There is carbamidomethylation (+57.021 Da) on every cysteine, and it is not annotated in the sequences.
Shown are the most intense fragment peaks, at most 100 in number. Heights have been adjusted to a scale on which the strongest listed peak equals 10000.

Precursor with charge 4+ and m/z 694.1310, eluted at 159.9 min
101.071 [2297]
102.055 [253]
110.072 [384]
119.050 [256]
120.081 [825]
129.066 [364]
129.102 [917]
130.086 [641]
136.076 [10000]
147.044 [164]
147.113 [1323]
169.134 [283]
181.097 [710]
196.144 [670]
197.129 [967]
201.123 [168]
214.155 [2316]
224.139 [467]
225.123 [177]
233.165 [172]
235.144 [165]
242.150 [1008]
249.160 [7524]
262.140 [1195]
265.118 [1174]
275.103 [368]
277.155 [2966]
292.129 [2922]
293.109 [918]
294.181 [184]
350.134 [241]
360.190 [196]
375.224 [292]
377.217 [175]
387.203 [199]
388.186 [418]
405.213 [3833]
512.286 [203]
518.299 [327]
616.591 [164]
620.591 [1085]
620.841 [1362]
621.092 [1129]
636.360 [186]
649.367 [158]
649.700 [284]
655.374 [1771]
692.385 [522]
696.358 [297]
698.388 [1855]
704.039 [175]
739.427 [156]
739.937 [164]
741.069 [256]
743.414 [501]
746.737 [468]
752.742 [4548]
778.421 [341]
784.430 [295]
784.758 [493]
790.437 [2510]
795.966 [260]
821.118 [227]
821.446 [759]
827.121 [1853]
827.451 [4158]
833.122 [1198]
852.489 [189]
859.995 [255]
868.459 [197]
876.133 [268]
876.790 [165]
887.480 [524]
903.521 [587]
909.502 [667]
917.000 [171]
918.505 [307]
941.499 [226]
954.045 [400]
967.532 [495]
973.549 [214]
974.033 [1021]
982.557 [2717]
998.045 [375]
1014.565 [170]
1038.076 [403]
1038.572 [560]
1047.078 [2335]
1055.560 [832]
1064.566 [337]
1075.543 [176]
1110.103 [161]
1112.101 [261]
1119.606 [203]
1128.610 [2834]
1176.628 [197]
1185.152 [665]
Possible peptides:
1) IYQIYEGTSQIQRLIVAREHIDK 99%
Elemental formula: C124H201N35O37
Calculated monoisotopic mass: 2772.4923 Da
Error: +0.9 ppm
Matched intensity: 69%
Bond coverage: 15 of 22
Protein: Medium-chain specific acyl-CoA dehydrogenase, mitochondrial (ACADM, P11310)
Residues: 396-418
Residues whose order the peaks leave open: S9-I11, Q12-I15, A17-E19
Fragment assignments: 101.071 -> immonium Q; 102.055 -> immonium E; 110.072 -> immonium H; 129.102 -> y1-H2O; 130.086 -> y1-NH3; 136.076 -> immonium Y; 147.113 -> y1; 214.155 -> int QI-CO; 242.150 -> int QI; 249.160 -> a2; 262.140 -> y2; 277.155 -> b2; 292.129 -> int YQ; 350.134 -> int YEG; 375.224 -> y3; 377.217 -> a3; 387.203 -> b3-H2O; 388.186 -> b3-NH3; 405.213 -> b3; 512.286 -> y4; 518.299 -> b4; 636.360 -> y16+++; 655.374 -> y17+++; 698.388 -> y18+++; 739.427 -> y12++; 752.742 -> y19+++; 790.437 -> y20+++; 833.122 -> y21+++; 868.459 -> y7; 887.480 -> y22+++; 903.521 -> y15++; 954.045 -> y16++; 967.532 -> y8; 973.549 -> y17-H2O++; 982.557 -> y17++; 1038.076 -> y18-H2O++; 1038.572 -> y18-NH3++; 1047.078 -> y18++; 1119.606 -> y19-H2O++; 1128.610 -> y19++; 1176.628 -> y20-NH3++; 1185.152 -> y20++

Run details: Organism: Homo sapiens. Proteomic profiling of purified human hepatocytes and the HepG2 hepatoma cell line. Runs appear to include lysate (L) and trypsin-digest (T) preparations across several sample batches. The sample: method: Q Exactive, LC-MS/MS. Enzymatic digestion was performed using trypsin. Ions fragmented via HCD.